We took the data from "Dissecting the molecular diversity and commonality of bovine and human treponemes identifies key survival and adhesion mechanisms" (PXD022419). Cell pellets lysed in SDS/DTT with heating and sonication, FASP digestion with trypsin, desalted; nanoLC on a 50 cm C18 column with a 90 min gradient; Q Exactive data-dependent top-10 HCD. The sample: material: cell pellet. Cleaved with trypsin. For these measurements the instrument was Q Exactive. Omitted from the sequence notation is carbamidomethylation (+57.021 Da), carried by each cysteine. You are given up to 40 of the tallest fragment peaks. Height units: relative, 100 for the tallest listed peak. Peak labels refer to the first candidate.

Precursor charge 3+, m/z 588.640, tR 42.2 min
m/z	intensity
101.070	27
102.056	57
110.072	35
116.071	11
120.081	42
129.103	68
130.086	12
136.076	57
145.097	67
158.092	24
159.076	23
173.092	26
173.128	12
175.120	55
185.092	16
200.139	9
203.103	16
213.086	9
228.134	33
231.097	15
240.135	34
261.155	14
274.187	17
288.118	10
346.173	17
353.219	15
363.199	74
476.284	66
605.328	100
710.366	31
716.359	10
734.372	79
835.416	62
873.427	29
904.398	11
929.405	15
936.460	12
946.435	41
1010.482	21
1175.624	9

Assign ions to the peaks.
| m/z | ion |
|---|---|
| 175.120 | y1 |
| 363.199 | y3 |
| 476.284 | y4 |
| 605.328 | y5 |
| 734.372 | y6 |
| 835.416 | y7 |
| 936.460 | y8 |
| 158.092 | y1-NH3 |
| 346.173 | y3-NH3 |
| 716.359 | y6-H2O |
| 240.135 | b2-H2O |
| 353.219 | b3-H2O |
| 710.366 | b6-NH3 |
| 102.056 | a1 |
| 185.092 | TT-H2O internal |
| 200.139 | LN-CO internal |
| 203.103 | TT internal |
| 213.086 | ET-H2O internal |
| 228.134 | LN internal |
| 231.097 | ET internal |

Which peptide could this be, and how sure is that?
EKLNLETTTEEISTR
Confidence: almost certain

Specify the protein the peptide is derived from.
Transcription termination factor Rho (rho, A0A0B7H1W5, Treponema phagedenis), residues 251 to 265.

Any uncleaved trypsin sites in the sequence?
Missed after K2; count 1.

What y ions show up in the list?
y1, y3, y4, y5, y6, y7 and y8.

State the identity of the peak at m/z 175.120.
The ion y1 gives the peak at m/z 175.120; it corresponds to the last residue (R), charge 1+.